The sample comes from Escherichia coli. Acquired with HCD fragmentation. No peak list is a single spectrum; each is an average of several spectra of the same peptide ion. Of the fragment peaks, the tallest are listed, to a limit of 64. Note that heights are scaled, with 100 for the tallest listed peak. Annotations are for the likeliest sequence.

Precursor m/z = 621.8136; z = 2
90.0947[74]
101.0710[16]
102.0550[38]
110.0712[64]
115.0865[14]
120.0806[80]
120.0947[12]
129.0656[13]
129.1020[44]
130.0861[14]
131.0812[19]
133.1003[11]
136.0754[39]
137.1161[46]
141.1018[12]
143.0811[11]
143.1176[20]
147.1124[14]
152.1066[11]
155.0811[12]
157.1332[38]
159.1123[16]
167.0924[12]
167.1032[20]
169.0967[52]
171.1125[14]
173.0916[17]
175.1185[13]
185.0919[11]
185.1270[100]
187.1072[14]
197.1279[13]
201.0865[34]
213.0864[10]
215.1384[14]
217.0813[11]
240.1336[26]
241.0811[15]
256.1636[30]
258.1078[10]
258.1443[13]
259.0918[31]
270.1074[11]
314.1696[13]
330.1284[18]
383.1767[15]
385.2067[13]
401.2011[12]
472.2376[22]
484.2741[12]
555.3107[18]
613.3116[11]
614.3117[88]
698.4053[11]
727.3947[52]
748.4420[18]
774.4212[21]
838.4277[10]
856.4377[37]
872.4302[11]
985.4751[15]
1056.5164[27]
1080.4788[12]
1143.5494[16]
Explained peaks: 185.1270 [y1+], 314.1696 [y2+], 401.2011 [y3+], 472.2376 [y4+], 614.3117 [y6+], 727.3947 [y7+], 856.4377 [y8+], 985.4751 [y9+], 1056.5164 [y10+], 1143.5494 [y11+], 187.1072 [b2+], 258.1443 [b3+], 838.4277 [y8-H2O+], 169.0967 [b2-H2O+], 240.1336 [b3-H2O+], 159.1123 [a2+], 256.1636 [internal IAA], 330.1284 [internal AEE], 385.2067 [internal EIAA], 102.0550 [Imm-E]
Leading candidate: VSAEEIAAASER[Label:13C(6)15N(4)]
Confidence: near certain, 99%
Other contenders: nothing close
Molecular formula: C44[13C]6H85N11[15N]4O21
Calculated monoisotopic mass: 1241.6127 Da
Matched intensity: 40%
Order not shown by the fragments: none